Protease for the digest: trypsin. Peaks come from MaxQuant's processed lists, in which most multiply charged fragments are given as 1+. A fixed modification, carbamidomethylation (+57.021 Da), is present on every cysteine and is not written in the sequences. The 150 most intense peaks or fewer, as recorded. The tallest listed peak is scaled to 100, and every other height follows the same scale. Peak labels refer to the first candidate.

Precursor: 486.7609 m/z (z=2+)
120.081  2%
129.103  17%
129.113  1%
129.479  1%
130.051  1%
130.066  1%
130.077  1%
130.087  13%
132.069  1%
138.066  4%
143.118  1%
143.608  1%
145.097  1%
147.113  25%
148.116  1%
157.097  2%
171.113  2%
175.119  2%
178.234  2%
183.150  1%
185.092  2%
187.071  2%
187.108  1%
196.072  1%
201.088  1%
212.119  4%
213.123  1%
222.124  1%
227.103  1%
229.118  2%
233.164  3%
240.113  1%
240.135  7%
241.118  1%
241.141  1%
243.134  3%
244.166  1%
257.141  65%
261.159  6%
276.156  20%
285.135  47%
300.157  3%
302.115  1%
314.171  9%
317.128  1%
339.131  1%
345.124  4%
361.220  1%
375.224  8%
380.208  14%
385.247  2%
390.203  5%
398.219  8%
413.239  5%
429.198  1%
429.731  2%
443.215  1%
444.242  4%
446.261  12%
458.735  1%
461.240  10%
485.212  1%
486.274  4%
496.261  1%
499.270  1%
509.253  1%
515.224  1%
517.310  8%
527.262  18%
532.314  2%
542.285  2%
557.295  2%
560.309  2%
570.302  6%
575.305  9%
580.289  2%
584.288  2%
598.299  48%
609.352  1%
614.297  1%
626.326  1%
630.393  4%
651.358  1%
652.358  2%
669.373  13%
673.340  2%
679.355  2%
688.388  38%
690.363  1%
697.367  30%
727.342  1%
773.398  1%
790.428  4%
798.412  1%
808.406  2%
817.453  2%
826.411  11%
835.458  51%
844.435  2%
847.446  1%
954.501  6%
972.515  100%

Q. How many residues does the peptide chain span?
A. It has 8 residues.

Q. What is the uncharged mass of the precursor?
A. 971.507 Da, the result of (m/z minus 1.00728) times 2.

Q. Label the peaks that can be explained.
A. 147.113: y1 | 276.156: y2 | 375.224: y3 | 446.261: y4 | 575.305: y5 | 688.388: y6 | 835.458: y7 | 285.135: b2 | 398.219: b3 | 527.262: b4 | 598.299: b5 | 697.367: b6 | 826.411: b7 | 129.103: y1-H2O | 130.087: y1-NH3 | 557.295: y5-H2O | 817.453: y7-H2O | 380.208: b3-H2O | 509.253: b4-H2O | 580.289: b5-H2O | 679.355: b6-H2O | 808.406: b7-H2O | 257.141: a2 | 499.270: a4 | 570.302: a5 | 669.373: a6 | 798.412: a7 | 972.515: prec | 143.118: AV-CO internal | 171.113: AV internal | 201.088: EA internal | 229.118: VE internal | 233.164: FL-CO internal | 243.134: LE internal | 261.159: FL internal | 300.157: EAV internal | 314.171: LEA internal | 390.203: FLE internal | 413.239: LEAV internal | 429.198: EAVE internal | 461.240: FLEA internal | 120.081: immonium F | 148.116: y1 iso1

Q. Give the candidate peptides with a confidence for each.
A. HFLEAVEK [99%]

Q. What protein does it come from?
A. Zinc finger CCCH domain-containing protein 15 (LOC118272587, A0A9R0D943, Spodoptera frugiperda), residues 177 to 184 (other genes whose proteins hold it: 2).

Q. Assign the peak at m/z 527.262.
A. The signal at m/z 527.262 corresponds to b4, namely the first 4 residues (HFLE), charge 1+.

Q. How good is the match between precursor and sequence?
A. By calculation the m/z is 486.7611, which means an error of -0.4 ppm.

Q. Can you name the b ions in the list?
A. b2, b3, b4, b5, b6 and b7.